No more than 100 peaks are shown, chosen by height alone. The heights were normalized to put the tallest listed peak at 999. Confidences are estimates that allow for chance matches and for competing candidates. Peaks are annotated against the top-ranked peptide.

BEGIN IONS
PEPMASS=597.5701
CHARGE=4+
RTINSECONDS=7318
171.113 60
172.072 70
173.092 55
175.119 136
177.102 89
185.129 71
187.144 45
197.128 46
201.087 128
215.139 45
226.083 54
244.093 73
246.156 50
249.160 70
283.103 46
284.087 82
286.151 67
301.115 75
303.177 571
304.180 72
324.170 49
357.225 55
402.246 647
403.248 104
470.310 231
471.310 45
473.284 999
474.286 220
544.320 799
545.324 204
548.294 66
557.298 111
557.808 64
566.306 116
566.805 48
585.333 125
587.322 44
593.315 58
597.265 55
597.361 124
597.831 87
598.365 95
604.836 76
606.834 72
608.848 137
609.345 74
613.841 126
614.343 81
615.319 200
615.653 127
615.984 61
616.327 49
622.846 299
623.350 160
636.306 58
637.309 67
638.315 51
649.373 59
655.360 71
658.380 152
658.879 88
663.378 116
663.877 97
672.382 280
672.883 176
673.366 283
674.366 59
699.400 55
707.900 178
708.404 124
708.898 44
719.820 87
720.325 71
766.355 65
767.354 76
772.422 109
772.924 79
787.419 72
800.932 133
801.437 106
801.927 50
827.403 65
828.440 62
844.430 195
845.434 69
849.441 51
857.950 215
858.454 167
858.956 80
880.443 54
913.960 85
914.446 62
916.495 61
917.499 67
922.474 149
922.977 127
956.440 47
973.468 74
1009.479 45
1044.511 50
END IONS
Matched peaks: 175.119 is y1 +R, 246.156 is y2 +A, 303.177 is y3 +G, 402.246 is y4 +V, 473.284 is y5 +A, 544.320 is y6 +A, 673.366 is y7 +E, 844.430 is y9 +GN, 973.468 is y10 +E, 1044.511 is y11 +A, 357.225 is b3 +RVT, 470.310 is b4 +I, 585.333 is b5 +N[+0.9840], 566.306 is b10++, 622.846 is b11++ +I, 672.382 is b12++ +V, 707.900 is b13++ +A, 772.422 is b14++ +E, 800.932 is b15++ +G, 857.950 is b16++ +N, 922.474 is b17++ +E, 615.319 is b17+++, 286.151 is y3-NH3, 655.360 is y7-H2O, 827.403 is y9-NH3, 956.440 is y10-NH3, 557.298 is b10-H2O++, 613.841 is b11-H2O++, 663.378 is b12-H2O++, 849.441 is b16-NH3++, 913.960 is b17-NH3++, 593.315 is precursor-NH3++++, 171.113 is int VA, 172.072 is int GN, 173.092 is int AE-CO, 187.144 is int TI-CO, 197.128 is int TI-H2O, 201.087 is int AE, 215.139 is int TI, 226.083 is int NE-H2O, 244.093 is int NE, 283.103 is int EGN-H2O, 301.115 is int EGN, 304.180 is y3 13C, 403.248 is y4 13C, 471.310 is b4 13C, 474.286 is y5 13C, 545.324 is y6 13C, 566.805 is b10++ 13C, 614.343 is b11-H2O++ 13C, 615.653 is b17+++ 13C, 615.984 is b17+++ 13C2, 623.350 is b11++ 13C, 663.877 is b12-H2O++ 13C, 672.883 is b12++ 13C, 674.366 is y7 13C, 708.404 is b13++ 13C, 772.924 is b14++ 13C, 801.437 is b15++ 13C, 845.434 is y9 13C, 858.454 is b16++ 13C, 858.956 is b16++ 13C2, 922.977 is b17++ 13C
Candidate: RVTIN[+0.9840]KDTTTIVAEGNEAAVGAR
Posterior probability: 99%
Mods: deamidation on N5; Chemical formula: C99H171N31O37; Mass error: +2.5 ppm; Matched intensity: 78%; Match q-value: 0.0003; Precursor neutral mass: 2386.251 Da; Order not shown by the fragments: R1-T3, K6-T10

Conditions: Proteolysis: trypsin. Peptides were fragmented with HCD and the spectra were recorded on Q Exactive.